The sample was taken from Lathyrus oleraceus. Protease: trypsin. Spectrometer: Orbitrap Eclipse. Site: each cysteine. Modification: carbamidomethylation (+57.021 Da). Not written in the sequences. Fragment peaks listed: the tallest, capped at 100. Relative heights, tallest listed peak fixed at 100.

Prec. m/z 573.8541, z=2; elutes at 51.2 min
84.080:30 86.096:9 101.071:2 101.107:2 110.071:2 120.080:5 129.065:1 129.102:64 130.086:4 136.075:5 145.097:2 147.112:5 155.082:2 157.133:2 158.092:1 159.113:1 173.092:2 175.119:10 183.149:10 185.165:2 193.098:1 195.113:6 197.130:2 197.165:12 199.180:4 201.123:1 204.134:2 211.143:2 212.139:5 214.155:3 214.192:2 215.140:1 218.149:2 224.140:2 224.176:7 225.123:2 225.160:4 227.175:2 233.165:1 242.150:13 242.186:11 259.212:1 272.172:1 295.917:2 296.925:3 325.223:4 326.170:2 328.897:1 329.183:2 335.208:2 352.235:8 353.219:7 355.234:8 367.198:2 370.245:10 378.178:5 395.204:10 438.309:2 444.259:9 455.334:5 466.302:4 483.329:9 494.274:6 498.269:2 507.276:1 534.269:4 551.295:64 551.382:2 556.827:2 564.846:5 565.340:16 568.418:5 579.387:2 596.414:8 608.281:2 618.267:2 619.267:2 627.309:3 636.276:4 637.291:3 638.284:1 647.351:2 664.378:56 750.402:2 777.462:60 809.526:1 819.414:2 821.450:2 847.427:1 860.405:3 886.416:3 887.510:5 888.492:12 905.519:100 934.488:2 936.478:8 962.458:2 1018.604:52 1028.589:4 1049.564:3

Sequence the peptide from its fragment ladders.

Neutral mass 1145.694 Da (precursor m/z 573.8541, 2+).

The y series goes from the C-terminus, and its starting value is water plus a proton (19.018):
y1 175.119: +156.101 = R
y3 395.204: +220.085 = a gap consistent with G + Y
y4 494.274: +99.070 = V
y5 551.295: +57.021 = G
y6 664.378: +113.083 = L/I
y7 777.462: +113.084 = L/I
y8 905.519: +128.057 = Q
y9 1018.604: +113.085 = L/I
Mass difference, last y ion to MH+: 128.10 = K

b-ion ladder, read starting at the N-terminus, from a single proton (1.007):
b2 242.186: +241.179 = a gap consistent with K + L/I
b3 370.245: +128.059 = Q
b4 483.329: +113.084 = L/I
b5 596.414: +113.085 = L/I
b 809.526: +213.112 = a gap consistent with G + R, or N + V
Last b ion to MH+ minus water: 319.16 = a gap consistent with R + Y

Joining the ladders at b 809.526 and y 395.204: 57.02 = G
Joining the ladders at b 809.526 and y 175.119: 163.06 = Y

The match is the peptide KLQLIGVGYR. Its calculated mass is 1145.692 Da. The masses do not tell L from I, so that choice is not read from the ladders.

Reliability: 99%
What each peak is: imm. K-NH3 (84.080) | imm. L/I (86.096) | imm. Q (101.071) | a1 (101.107) | imm. Y (136.075) | y1-NH3 (158.092) | y1 (175.119) | LI-CO internal (199.180) | LQ-CO internal (214.155) | a2 (214.192) | b2-H2O (224.176) | b2-NH3 (225.160) | LI internal (227.175) | LQ internal (242.150) | b2 (242.186) | b3-H2O (352.235) | b3-NH3 (353.219) | LQL internal (355.234) | b3 (370.245) | y3-NH3 (378.178) | y3 (395.204) | a4 (455.334) | b4-NH3 (466.302) | b4 (483.329) | y4 (494.274) | y5-NH3 (534.269) | y5 (551.295) | precursor-H2O²⁺ (564.846) | precursor-NH3²⁺ (565.340) | a5 (568.418) | b5-NH3 (579.387) | b5 (596.414) | y6-NH3 (647.351) | y6 (664.378) | y7 (777.462) | b8 (809.526) | y8-NH3 (888.492) | y8 (905.519) | y9 (1018.604)